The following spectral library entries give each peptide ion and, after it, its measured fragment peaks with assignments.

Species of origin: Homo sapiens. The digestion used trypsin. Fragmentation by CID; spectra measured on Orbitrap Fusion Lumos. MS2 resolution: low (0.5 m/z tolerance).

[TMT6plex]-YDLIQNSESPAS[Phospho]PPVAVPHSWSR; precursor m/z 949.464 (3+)
376.20 [0.06];
464.27 [0.05];
535.19 [0.04] = y4;
602.31 [0.03];
607.94 [0.03] = y11-H2O²⁺;
616.88 [0.37] = y11²⁺;
621.34 [0.04] = b3;
651.37 [0.05] = y12-H3PO4²⁺;
700.37 [0.04] = y12²⁺;
701.35 [0.05];
734.43 [0.05] = b4;
735.46 [0.07] = y14-H3PO4²⁺;
769.35 [0.62] = y6;
770.44 [0.08] = y6 M+1;
784.51 [0.10] = y14²⁺;
827.73 [0.04] = y15²⁺;
849.51 [0.04];
862.37 [0.06] = b5;
868.42 [0.08] = y7;
905.51 [0.09];
910.95 [0.11];
916.79 [1.00] = p-H3PO4³⁺;
917.58 [0.03];
922.43 [0.03] = y8-NH3;
927.70 [0.06];
931.51 [0.15];
932.43 [0.04];
939.42 [0.03] = y8;
976.53 [0.05] = b6;
990.55 [0.11];
1135.55 [0.05] = y10;
1192.57 [0.14] = b8;
1193.50 [0.03] = b8 M+1;
1232.58 [0.05] = y11;
1261.57 [0.05] = b9-H2O;
1279.59 [0.31] = b9;
1280.53 [0.06] = b9 M+1;
1447.71 [0.04] = b11;
1516.66 [0.29] = b12-H3PO4;
1517.69 [0.05] = b12-H3PO4 M+1
Certainty: 99%

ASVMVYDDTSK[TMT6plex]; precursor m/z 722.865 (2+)
376.29 [0.25] = y1;
377.27 [0.09] = y1 M+1;
389.24 [0.09] = b4;
399.24 [0.07];
463.35 [0.27] = y2;
464.29 [0.10] = y2 M+1;
470.27 [0.17] = b5-H2O;
471.25 [0.10];
488.27 [0.18] = b5;
489.25 [0.11];
564.37 [0.14] = y3;
565.35 [0.10];
594.85 [0.17];
633.33 [0.10] = b6-H2O;
634.36 [0.10];
644.39 [0.11];
651.33 [0.08] = b6;
652.35 [0.08];
679.39 [0.16] = y4;
680.43 [0.12];
691.40 [0.09];
702.14 [0.12];
705.40 [0.26];
706.61 [0.07];
714.43 [0.27];
767.38 [0.07];
777.62 [0.06];
794.46 [0.31] = y5;
795.41 [0.34];
882.41 [0.08];
940.48 [0.07] = y6-NH3;
957.49 [0.57] = y6;
958.46 [1.00];
965.37 [0.06] = b9-NH3;
983.43 [0.12];
1052.45 [0.08];
1056.54 [0.10] = y7;
1057.55 [0.26];
1070.49 [0.08];
1188.59 [0.06]
Certainty: 99%

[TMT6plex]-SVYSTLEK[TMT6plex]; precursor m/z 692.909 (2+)
230.15 [0.26];
317.23 [0.34] = b1;
376.29 [0.46] = y1;
388.27 [0.20] = a2;
398.27 [0.08] = b2-H2O;
416.29 [0.41] = b2;
505.33 [0.38] = y2;
551.30 [0.10] = a3;
579.33 [0.42] = b3;
607.17 [0.11];
615.53 [0.08];
618.38 [0.33] = y3;
650.20 [0.83];
659.85 [0.09];
660.92 [0.13];
666.36 [0.30] = b4;
670.92 [0.35];
671.64 [0.28];
675.09 [0.21];
676.04 [0.11];
677.60 [0.11];
683.92 [1.00] = p-H2O²⁺;
719.43 [0.34] = y4;
742.01 [0.15];
749.47 [0.10] = b5-H2O;
767.41 [0.23] = b5;
806.57 [0.66] = y5;
880.55 [0.24] = b6;
969.54 [0.85] = y6;
1009.52 [0.58] = b7;
1022.49 [0.08];
1027.50 [0.15];
1068.64 [0.39] = y7;
1155.67 [0.34];
1209.61 [0.08];
1226.63 [0.61];
1227.63 [0.57];
1228.69 [0.27];
1229.69 [0.39];
1230.67 [0.31]
Certainty: 99%